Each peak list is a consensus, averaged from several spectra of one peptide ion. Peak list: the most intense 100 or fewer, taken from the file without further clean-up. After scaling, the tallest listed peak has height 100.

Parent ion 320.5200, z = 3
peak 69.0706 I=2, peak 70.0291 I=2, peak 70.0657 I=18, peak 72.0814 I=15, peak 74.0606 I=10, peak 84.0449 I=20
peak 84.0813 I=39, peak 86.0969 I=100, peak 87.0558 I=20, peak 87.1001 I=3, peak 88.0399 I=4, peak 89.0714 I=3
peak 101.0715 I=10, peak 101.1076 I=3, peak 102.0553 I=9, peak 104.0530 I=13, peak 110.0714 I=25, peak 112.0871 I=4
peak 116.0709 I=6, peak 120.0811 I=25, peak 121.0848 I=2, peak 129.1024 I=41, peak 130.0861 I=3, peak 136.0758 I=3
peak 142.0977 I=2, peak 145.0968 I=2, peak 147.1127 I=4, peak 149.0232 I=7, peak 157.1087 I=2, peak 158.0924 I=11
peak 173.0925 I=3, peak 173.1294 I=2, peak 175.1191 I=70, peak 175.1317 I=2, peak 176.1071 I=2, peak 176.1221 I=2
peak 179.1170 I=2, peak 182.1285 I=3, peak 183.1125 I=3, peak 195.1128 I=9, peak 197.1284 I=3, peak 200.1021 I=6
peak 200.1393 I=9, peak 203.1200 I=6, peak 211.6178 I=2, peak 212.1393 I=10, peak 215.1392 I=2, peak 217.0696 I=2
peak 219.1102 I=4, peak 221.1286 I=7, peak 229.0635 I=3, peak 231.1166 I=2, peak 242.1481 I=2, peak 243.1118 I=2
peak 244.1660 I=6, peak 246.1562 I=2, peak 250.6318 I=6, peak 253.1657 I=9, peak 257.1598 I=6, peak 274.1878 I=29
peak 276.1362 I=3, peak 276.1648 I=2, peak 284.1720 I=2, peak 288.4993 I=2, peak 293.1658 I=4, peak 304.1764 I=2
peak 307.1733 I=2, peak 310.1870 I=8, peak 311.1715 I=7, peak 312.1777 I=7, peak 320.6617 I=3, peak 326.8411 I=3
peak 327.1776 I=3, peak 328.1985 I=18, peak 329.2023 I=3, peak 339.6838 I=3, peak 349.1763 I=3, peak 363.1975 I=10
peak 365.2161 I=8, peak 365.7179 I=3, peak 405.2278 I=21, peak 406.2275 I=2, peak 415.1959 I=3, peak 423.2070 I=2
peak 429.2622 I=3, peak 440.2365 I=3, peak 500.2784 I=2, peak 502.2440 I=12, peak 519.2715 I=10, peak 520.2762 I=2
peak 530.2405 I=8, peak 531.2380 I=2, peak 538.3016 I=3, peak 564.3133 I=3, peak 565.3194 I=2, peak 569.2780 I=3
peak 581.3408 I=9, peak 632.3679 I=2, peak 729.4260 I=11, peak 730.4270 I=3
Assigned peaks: V immonium (72.0814) | Q-NH3 immonium (84.0449) | K-NH3 immonium (84.0813) | L/I immonium (86.0969) | N immonium (87.0558) | L/I immonium isotope (87.1001) | Q immonium (101.0715) | a1 (101.1076) | M immonium (104.0530) | R-NH3 immonium (112.0871) | y1-H2O (157.1087) | y1-NH3 (158.0924) | y1 (175.1191) | y1 isotope (176.1221) | b2-H2O (182.1285) | b2-NH3 (183.1125) | int(AQ) (200.1021) | b2 (200.1393) | y3 2+ (203.1200) | b4-H2O 2+ (212.1393) | int(MV) (231.1166) | int(QL) (242.1481) | y2-NH3 (257.1598) | y2 (274.1878) | b3-H2O (310.1870) | b3-NH3 (311.1715) | b3 (328.1985) | b3 isotope (329.2023) | y3 (405.2278) | y3 isotope (406.2275) | y4-NH3 (502.2440) | y4 (519.2715) | y4 isotope (520.2762) | b5-NH3 (538.3016)
Best hit: KAQLNMVR, 0.99
Mods: none | Elemental formula: C40H74N14O11S | Matched intensity: 58% | Bond coverage: 6 of 7 | From protein: Probable GTP-binding protein EngB (engB, P0A6P7) | Protein positions: 156-163 | Organism: Escherichia coli

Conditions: Sample species: Escherichia coli. Fragmentation technique: HCD.